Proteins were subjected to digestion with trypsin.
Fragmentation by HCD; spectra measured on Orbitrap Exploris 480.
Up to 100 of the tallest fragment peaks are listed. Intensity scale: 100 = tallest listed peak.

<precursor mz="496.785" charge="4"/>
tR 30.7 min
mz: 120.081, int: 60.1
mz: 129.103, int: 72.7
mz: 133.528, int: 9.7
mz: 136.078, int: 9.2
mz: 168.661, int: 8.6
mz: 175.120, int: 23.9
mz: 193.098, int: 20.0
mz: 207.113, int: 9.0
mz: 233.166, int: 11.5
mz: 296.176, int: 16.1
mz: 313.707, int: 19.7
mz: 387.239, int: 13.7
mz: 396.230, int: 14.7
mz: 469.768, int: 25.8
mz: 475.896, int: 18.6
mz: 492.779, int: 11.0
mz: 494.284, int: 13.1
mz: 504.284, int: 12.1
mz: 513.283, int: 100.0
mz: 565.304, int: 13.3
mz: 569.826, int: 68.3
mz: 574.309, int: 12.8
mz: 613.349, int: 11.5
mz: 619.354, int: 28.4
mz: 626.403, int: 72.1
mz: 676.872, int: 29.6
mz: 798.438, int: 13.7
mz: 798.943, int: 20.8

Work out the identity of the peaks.
120.08 [immonium F], 136.08 [immonium Y], 175.12 [y1], 296.18 [y4 2+], 396.23 [y6 2+], 469.77 [y7 2+], 494.28 [y3], 504.28 [b4], 513.28 [y8 2+], 569.83 [y9 2+], 574.31 [y4-NH3], 619.35 [y10 2+], 676.87 [y11 2+], 798.44 [y13 2+], 798.94 [y13 2+ isotope]

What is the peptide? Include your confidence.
{"KFIDKDVLSFSIPYRR": "confident"}

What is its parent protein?
Uncharacterized ArCR, COG2043 (DEACI_0882, A0A8S0X3M8), residues 198 to 213.